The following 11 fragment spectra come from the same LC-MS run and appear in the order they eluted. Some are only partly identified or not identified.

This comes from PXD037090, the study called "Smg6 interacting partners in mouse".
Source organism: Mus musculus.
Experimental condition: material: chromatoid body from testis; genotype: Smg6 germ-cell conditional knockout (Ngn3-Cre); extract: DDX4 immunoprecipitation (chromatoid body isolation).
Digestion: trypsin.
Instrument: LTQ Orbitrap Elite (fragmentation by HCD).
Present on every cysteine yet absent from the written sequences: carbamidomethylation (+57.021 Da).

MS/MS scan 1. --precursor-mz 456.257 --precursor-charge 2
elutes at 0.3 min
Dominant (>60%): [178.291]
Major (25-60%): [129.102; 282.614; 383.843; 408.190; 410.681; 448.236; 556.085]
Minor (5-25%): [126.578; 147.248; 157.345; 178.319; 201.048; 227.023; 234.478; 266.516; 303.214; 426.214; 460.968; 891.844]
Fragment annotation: 303.214 = y2, 129.102 = y1-H2O
Top hit: KDDLHRK
Confidence in the match: weak, 60%

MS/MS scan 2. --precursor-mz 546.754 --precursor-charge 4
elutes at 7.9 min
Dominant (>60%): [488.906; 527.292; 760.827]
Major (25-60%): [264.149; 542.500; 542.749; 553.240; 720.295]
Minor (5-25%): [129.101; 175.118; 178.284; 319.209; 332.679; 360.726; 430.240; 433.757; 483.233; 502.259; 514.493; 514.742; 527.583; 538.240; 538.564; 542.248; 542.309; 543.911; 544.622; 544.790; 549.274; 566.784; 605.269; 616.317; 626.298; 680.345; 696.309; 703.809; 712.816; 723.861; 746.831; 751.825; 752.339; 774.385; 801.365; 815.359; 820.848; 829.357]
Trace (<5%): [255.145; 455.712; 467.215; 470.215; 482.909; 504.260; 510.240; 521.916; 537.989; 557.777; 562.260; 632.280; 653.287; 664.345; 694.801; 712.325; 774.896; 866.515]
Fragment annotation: 175.118 = y1, 430.240 = y4, 527.292 = y5, 264.149 = y5²⁺, 664.345 = y6, 332.679 = y6²⁺, 626.298 = y14²⁺, 488.906 = y16³⁺, 514.493 = y21⁴⁺, 605.269 = b5, 720.295 = b6, 467.215 = b8²⁺, 653.287 = b14²⁺, 703.809 = b15²⁺, 760.827 = b16²⁺, 829.357 = b17²⁺, 553.240 = b17³⁺, 255.145 = y2-NH3, 723.861 = y16-H2O²⁺, 694.801 = b15-H2O²⁺, 751.825 = b16-H2O²⁺, 820.848 = b17-NH3²⁺, 542.248 = prec-H2O⁴⁺, 542.500 = prec-NH3⁴⁺, 514.742 = y21⁴⁺ M+1, 542.749 = prec-NH3⁴⁺ M+1
Top hit: EFRGDDGRGGGSGGTNHPSAPR
Confidence in the match: strong, 90%

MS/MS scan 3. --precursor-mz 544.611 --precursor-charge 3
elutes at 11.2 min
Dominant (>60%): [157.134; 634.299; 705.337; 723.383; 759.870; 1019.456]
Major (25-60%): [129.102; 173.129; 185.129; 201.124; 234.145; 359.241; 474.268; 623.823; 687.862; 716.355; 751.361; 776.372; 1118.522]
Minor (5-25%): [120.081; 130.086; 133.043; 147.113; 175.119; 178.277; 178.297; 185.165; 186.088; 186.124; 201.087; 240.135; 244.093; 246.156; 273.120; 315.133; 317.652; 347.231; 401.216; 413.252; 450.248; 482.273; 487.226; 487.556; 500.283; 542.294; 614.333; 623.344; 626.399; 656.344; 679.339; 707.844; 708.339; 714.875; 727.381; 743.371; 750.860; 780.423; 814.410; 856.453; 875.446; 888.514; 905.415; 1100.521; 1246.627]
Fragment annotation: 175.119 = y1, 246.156 = y2, 359.241 = y3, 474.268 = y4, 634.299 = y5, 317.652 = y5²⁺, 705.337 = y6, 776.372 = y7, 905.415 = y8, 1019.456 = y9, 1118.522 = y10, 1246.627 = y11, 716.355 = y13²⁺, 759.870 = y14²⁺, 201.124 = b2, 856.453 = b8, 1100.521 = y10-H2O, 707.844 = y13-NH3²⁺, 750.860 = y14-H2O²⁺, 751.361 = y14-NH3²⁺, 240.135 = b3-H2O, 173.129 = a2, 157.134 = internal IA-CO, 185.129 = internal IA, 186.088 = internal GQ, 201.087 = internal EA, 244.093 = internal NE, 273.120 = internal SGQ, 315.133 = internal NEA, 401.216 = internal SGQK, 413.252 = internal GQKV, 133.043 = C(cam) immonium, 708.339 = y13-NH3²⁺ M+1
Top hit: ISGQKVNEAACDIAR
Confidence in the match: very strong, 99%

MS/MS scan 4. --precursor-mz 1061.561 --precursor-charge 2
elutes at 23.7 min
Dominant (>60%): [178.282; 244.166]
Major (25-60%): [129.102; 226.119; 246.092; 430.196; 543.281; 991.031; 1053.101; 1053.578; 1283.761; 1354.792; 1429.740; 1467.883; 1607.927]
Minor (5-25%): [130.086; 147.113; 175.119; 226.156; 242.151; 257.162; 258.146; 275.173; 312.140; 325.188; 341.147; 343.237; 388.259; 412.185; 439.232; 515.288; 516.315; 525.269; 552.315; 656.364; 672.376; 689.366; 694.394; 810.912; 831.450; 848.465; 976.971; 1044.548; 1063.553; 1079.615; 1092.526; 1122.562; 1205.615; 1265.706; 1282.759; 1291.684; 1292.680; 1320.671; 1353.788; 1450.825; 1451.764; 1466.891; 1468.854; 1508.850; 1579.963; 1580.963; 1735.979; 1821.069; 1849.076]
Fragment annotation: 147.113 = y1, 244.166 = y2, 343.237 = y3, 672.376 = y6, 1291.684 = y12, 694.394 = b7, 831.450 = b8, 129.102 = y1-H2O, 130.086 = y1-NH3, 226.156 = y2-H2O
Top hit: AAPQVNIHGLFTNSPMTVPK
Confidence in the match: strong, 90%
Apparently also in the isolation window: ETQALILAPTRELAVQIQK, 2+, precursor 1061.62. Ions: 275.173 = y2, 388.259 = y3, 430.196 = b4, 516.315 = y4, 543.281 = b5, 656.364 = b6, 1282.759 = y11, 1353.788 = y12, 1579.963 = y14

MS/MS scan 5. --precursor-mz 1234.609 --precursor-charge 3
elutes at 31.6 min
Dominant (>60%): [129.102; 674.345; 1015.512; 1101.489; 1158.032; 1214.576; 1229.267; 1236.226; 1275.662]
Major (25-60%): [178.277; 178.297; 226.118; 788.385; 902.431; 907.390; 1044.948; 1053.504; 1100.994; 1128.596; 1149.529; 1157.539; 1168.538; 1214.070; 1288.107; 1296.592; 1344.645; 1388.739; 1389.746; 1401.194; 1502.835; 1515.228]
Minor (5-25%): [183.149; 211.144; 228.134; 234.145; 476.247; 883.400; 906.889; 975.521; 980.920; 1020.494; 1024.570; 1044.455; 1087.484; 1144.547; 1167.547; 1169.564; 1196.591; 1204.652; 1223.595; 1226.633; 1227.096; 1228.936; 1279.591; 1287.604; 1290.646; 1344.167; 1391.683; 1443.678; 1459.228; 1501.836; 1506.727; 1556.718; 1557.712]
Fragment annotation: 234.145 = y2, 476.247 = y4, 674.345 = y6, 788.385 = y7, 902.431 = y8, 1015.512 = y9, 1128.596 = y10, 1275.662 = y11, 1388.739 = y12, 1501.836 = y13, 1044.455 = b16²⁺, 1100.994 = b17²⁺, 1157.539 = b18²⁺, 1214.070 = b19²⁺, 1287.604 = b20²⁺, 1344.167 = b21²⁺, 129.102 = y1-H2O, 906.889 = b14-H2O²⁺, 907.390 = b14-NH3²⁺, 1391.683 = b22-H2O²⁺, 1228.936 = prec-NH3³⁺, 1044.948 = b16²⁺ M+1, 1101.489 = b17²⁺ M+1, 1158.032 = b18²⁺ M+1, 1288.107 = b20²⁺ M+1, 1389.746 = y12 M+1, 1502.835 = y13 M+1
Top hit: DCCCTELQKQIEKHEQILLFLLNNPTNQSK
Confidence in the match: strong, 90%
Apparently also in the isolation window: LNKPFLFDTKPLIVQYEVNFQNGIECGGAYVK, 3+, precursor 1234.64. Ions: 228.134 = b2, 883.400 = y8, 1053.504 = y10, 1167.547 = y11, 1556.718 = y14

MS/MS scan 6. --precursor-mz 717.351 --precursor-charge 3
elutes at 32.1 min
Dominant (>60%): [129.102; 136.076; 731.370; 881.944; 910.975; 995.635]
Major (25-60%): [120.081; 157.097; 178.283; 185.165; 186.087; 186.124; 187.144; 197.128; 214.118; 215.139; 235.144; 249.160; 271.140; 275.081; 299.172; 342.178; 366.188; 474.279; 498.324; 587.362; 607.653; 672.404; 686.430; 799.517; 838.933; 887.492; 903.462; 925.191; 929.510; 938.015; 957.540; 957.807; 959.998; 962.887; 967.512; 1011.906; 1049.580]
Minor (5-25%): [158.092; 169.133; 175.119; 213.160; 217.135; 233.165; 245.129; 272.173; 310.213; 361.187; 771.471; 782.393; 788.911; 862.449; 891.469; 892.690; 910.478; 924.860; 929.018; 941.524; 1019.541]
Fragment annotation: 881.944 = y15²⁺, 275.081 = b3, 129.102 = y1-H2O, 672.404 = y6-NH3, 120.081 = F immonium
Top hit: CGGLPDNVFDAWEFLGKPK
Confidence in the match: weak, 60%

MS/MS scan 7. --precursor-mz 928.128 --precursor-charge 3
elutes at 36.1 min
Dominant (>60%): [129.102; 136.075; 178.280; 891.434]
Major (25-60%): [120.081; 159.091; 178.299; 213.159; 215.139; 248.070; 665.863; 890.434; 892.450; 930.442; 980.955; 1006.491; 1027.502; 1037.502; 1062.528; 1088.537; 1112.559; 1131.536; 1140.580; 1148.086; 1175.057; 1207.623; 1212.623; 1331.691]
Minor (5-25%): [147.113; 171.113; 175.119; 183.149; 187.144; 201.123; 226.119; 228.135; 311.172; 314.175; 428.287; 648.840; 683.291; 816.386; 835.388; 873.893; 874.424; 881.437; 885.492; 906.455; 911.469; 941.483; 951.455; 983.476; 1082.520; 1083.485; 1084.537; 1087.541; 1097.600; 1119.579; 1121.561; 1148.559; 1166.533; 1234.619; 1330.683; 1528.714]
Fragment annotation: 175.119 = y1, 226.119 = y3²⁺, 311.172 = y5²⁺, 890.434 = y8, 1027.502 = y9, 1140.580 = y10, 248.070 = b2, 120.081 = F immonium
Top hit: SCIEAVIEAAEQLEVLHPGDVAEFR
Confidence in the match: strong, 90%

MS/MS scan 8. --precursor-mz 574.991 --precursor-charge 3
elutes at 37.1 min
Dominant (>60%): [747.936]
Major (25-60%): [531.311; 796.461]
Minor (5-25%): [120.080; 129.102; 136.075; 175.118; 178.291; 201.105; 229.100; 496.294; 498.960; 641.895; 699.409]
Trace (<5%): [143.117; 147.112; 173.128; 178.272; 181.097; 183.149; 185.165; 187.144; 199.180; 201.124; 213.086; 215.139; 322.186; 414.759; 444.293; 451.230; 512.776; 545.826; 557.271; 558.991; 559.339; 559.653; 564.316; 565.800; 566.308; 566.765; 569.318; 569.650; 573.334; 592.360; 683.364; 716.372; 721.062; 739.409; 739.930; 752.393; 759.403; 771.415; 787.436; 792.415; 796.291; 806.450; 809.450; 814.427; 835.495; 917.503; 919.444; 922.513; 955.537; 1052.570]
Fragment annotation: 175.118 = y1, 444.293 = y4, 573.334 = y5, 592.360 = y10²⁺, 641.895 = y11²⁺, 699.409 = y12²⁺, 747.936 = y13²⁺, 498.960 = y13³⁺, 796.461 = y14²⁺, 531.311 = y14³⁺, 229.100 = b2, 201.105 = a2, 569.318 = prec-NH3³⁺, 213.086 = internal PD, 569.650 = prec-NH3³⁺ M+1
Top hit: MPPDVIRDILEGVLR
Confidence in the match: very strong, 99%

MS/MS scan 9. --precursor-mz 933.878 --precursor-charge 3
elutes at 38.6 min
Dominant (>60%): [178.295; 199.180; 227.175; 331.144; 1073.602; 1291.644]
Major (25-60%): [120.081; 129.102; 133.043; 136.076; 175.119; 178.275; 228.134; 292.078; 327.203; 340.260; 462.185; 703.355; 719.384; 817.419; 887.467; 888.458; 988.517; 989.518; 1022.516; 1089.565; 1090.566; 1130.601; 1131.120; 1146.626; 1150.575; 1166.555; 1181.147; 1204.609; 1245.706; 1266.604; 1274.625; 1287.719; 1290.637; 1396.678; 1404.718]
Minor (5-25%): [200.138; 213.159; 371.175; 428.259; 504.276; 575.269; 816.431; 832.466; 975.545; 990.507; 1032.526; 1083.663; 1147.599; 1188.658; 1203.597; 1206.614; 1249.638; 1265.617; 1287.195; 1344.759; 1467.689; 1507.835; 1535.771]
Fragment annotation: 175.119 = y1, 428.259 = y4, 719.384 = y7, 832.466 = y8, 1146.626 = y10, 1245.706 = y11, 1344.759 = y12, 1507.835 = y13, 975.545 = y17²⁺, 1073.602 = y19²⁺, 1181.147 = y21²⁺, 227.175 = b2, 340.260 = b3, 199.180 = a2, 120.081 = F immonium, 136.076 = Y immonium
Top hit: IIIVTNPVDILTYVVWKISGFPVGR
Confidence in the match: very strong, 99%
Apparently also in the isolation window: AVCMLSNTTAIAEAWAR, 2+, precursor 932.96. Ions: 331.144 = b3, 462.185 = b4, 575.269 = b5, 703.355 = y6, 816.431 = y7, 887.467 = y8, 988.517 = y9, 1089.565 = y10, 1290.637 = y12

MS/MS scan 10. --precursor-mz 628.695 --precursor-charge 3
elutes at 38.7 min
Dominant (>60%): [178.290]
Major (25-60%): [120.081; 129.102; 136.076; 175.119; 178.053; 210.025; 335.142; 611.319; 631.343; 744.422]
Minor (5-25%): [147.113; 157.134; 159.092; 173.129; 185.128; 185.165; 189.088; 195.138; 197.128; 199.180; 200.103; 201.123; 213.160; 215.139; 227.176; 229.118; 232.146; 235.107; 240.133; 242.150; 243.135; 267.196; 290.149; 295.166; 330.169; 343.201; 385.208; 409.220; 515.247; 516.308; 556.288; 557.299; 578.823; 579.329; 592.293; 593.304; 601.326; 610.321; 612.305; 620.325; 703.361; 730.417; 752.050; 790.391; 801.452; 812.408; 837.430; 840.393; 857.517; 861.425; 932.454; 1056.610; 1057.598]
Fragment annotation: 175.119 = y1, 290.149 = y2, 516.308 = y4, 631.343 = y5, 744.422 = y6, 857.517 = y7, 1057.598 = y9, 189.088 = b2, 601.326 = b6
Top hit: STLEVALLEALLDLIDR
Confidence in the match: very strong, 99%

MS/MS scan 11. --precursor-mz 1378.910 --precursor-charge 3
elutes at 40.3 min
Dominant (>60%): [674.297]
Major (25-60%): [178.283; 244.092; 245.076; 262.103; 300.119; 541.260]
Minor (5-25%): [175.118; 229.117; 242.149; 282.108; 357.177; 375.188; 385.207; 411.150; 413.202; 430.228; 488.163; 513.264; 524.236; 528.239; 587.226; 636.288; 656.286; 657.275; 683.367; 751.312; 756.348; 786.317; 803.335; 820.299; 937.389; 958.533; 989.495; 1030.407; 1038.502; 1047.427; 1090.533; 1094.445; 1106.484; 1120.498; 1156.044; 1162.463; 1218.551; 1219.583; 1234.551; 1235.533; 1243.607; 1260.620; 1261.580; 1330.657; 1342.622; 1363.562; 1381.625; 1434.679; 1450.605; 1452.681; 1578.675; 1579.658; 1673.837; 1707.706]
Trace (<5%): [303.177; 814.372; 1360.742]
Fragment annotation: 262.103 = y2, 375.188 = y3, 674.297 = y6, 803.335 = y7, 1047.427 = y9, 244.092 = b3, 488.163 = b5, 587.226 = b6, 1106.484 = b10, 1234.551 = b11, 1363.562 = b12, 1450.605 = b13, 1578.675 = b14, 1707.706 = b15, 245.076 = y2-NH3, 357.177 = y3-H2O, 656.286 = y6-H2O, 657.275 = y6-NH3, 786.317 = y7-NH3, 229.117 = internal DI, 242.149 = internal LQ, 282.108 = internal PSD-H2O, 300.119 = internal PSD, 413.202 = internal PSDL, 541.260 = internal PSDLQ
Top hit: GADEDVDTFRQESQENSYDIDQGNLNFDEEPSDLQD
Confidence in the match: strong, 90%